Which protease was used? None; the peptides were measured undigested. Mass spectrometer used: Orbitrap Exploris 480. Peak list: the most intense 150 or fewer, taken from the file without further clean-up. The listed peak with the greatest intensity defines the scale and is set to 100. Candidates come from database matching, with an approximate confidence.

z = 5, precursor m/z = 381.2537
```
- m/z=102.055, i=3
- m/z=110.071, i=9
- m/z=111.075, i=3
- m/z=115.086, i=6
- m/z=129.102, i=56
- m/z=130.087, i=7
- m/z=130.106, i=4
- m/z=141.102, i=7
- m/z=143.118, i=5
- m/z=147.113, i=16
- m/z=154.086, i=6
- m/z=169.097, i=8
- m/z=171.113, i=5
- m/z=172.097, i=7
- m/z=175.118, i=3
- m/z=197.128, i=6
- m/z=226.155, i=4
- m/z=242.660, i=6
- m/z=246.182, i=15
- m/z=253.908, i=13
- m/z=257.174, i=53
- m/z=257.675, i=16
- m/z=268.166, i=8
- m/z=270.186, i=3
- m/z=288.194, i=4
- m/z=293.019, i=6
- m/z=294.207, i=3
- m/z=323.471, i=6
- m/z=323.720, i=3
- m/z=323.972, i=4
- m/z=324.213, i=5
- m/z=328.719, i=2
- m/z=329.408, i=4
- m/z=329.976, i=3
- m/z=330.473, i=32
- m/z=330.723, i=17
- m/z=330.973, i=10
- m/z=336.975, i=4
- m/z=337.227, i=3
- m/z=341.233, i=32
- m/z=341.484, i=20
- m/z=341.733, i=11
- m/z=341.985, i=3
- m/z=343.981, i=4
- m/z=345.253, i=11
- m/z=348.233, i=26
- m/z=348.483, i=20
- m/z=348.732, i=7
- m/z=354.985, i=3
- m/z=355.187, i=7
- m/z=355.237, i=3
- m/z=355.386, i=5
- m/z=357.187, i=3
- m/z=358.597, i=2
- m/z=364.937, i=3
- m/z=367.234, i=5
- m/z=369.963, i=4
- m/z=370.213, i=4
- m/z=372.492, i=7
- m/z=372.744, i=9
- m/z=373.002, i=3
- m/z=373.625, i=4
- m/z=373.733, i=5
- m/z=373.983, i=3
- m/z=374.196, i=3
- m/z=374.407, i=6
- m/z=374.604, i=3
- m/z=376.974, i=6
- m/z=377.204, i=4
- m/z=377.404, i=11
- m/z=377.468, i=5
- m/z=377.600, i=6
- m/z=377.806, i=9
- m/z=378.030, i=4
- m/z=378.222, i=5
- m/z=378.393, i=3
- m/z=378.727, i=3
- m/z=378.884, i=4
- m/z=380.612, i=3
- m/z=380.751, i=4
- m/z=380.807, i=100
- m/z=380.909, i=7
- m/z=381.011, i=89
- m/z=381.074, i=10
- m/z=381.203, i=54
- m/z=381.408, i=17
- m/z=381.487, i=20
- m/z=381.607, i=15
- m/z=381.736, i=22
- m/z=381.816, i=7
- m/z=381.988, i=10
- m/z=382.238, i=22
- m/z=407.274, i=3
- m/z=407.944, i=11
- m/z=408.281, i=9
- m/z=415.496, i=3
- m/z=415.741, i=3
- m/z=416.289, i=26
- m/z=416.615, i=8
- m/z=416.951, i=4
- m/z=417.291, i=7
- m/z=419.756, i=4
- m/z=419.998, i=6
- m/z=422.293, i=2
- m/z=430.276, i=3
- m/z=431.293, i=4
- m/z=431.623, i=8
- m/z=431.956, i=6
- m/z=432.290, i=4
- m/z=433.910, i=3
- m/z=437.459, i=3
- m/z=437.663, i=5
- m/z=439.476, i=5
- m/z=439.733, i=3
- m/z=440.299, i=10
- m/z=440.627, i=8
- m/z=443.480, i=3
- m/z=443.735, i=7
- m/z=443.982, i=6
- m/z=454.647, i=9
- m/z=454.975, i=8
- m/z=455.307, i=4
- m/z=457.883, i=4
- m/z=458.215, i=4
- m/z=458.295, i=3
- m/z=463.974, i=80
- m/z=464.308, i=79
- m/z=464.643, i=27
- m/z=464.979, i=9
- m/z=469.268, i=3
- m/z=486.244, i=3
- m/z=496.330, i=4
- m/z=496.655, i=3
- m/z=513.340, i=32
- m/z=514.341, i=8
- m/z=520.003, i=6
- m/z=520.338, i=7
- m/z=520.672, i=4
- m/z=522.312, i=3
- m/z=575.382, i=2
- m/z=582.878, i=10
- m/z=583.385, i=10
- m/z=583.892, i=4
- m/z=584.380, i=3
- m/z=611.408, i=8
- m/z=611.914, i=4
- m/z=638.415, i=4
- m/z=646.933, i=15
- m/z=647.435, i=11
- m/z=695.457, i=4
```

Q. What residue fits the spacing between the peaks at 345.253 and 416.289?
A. The two peaks differ by 71.036; this matches alanine (A), residue mass 71.037.

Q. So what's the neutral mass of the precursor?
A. The value is 1901.232 Da, the product of (m/z − 1.00728) and 5.

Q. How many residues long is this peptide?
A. Number of residues: 19.

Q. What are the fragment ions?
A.
129.102 y1-H2O
130.087 y1-NH3
130.106 y1-H2O+i
147.113 y1
226.155 b2
246.182 y2
257.174 y5²⁺
257.675 y5²⁺+i
268.166 internal-VAP
270.186 b5²⁺
345.253 y3
367.234 internal-PAVV
407.944 b12³⁺
408.281 b12³⁺+i
416.289 y4
417.291 y4+i
431.623 y13³⁺
431.956 y13³⁺+i
432.290 y13³⁺+2i
440.299 b13³⁺
463.974 b14³⁺
464.308 b14³⁺+i
464.643 b14³⁺+2i
464.979 b14³⁺+3i
496.330 b15³⁺
513.340 y5
514.341 y5+i
520.003 b16³⁺
520.338 b16³⁺+i
520.672 b16³⁺+2i
582.878 y12²⁺
583.385 y12²⁺+i
583.892 y12²⁺+2i
584.380 y6
611.408 b12²⁺
611.914 b12²⁺+i
638.415 y13-NH3²⁺
646.933 y13²⁺
647.435 y13²⁺+i
695.457 b14²⁺

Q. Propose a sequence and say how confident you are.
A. PKGKKAKGKKVAPAPAVVK
Confidence in the match: very strong

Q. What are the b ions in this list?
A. b2, b5, b12, b13, b14, b15 and b16.

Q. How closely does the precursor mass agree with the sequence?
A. The m/z should be 381.2533 in theory, so the error is +1.0 ppm.

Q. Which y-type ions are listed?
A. y1, y2, y3, y4, y5, y6, y12 and y13.